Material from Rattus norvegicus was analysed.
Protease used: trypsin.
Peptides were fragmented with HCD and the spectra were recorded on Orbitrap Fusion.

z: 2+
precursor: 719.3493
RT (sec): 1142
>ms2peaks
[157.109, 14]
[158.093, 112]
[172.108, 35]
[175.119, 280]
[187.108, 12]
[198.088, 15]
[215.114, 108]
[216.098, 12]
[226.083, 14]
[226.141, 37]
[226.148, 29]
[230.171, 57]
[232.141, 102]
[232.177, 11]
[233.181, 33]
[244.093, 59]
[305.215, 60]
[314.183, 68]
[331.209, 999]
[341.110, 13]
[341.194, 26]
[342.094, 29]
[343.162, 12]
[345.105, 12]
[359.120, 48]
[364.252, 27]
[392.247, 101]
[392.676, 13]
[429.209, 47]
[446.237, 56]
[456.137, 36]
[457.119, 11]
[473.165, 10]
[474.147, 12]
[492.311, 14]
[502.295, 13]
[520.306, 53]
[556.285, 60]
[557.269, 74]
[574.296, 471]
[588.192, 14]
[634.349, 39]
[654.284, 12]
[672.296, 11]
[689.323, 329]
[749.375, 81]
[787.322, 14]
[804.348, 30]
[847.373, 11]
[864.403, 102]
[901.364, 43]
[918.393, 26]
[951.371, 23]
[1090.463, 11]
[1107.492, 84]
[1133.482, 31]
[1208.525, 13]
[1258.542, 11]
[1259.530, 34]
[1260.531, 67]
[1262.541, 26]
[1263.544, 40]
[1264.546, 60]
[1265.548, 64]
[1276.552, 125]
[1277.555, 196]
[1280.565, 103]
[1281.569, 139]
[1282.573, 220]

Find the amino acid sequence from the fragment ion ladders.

Neutral precursor mass: 1436.684 Da, from m/z 719.3493 at charge 2+.

Starting from water plus a proton (19.018), the y series reads from the C-terminus:
y1 175.119: +156.101 = R
y2 232.141: +57.022 = G
y3 331.209: +99.068 = V
y4 446.237: +115.028 = D
y5 574.296: +128.059 = Q
y6 689.323: +115.027 = D
y7 804.348: +115.025 = D
y8 918.393: +114.045 = N
Remainder from the last y ion to MH+: 519.30 = a gap consistent with N + T, or Q + S, after taking off the terminal +304.21

b ladder as read from the N-terminus, with a proton (1.007) as the base:
b1 392.247: +391.240 = S with the terminal +304.21
b2 520.306: +128.059 = Q
b3 634.349: +114.043 = N
b4 749.375: +115.026 = D
b5 864.403: +115.028 = D
b7 1107.492: +243.089 = a gap consistent with D + Q, or E + N, or G + W
Whole peptide (MH+, less water) minus the last b ion: 312.19 = maybe R + R

The match is the peptide (+304.21)-SQNDDQDVGR. Its calculated mass is 1436.682 Da.

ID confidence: secure
Assignments:
y1 175.119
y2 232.141
y3 331.209
y4 446.237
y5 574.296
y6 689.323
y7 804.348
y8 918.393
b1 392.247
b2 520.306
b3 634.349
b4 749.375
b5 864.403
b7 1107.492
y1-H2O 157.109
y1-NH3 158.093
y2-NH3 215.114
y3-NH3 314.183
y4-NH3 429.209
y5-H2O 556.285
y5-NH3 557.269
y6-NH3 672.296
y7-NH3 787.322
y8-NH3 901.364
b2-H2O 502.295
b5-NH3 847.373
b7-NH3 1090.463
a1 364.252
a2 492.311
internal DQ-CO 216.098
internal DQ 244.093
internal QDV 343.162
internal NDD 345.105
internal DDQ 359.120
internal QNDD 473.165
internal DDQD 474.147
intact tag 305.215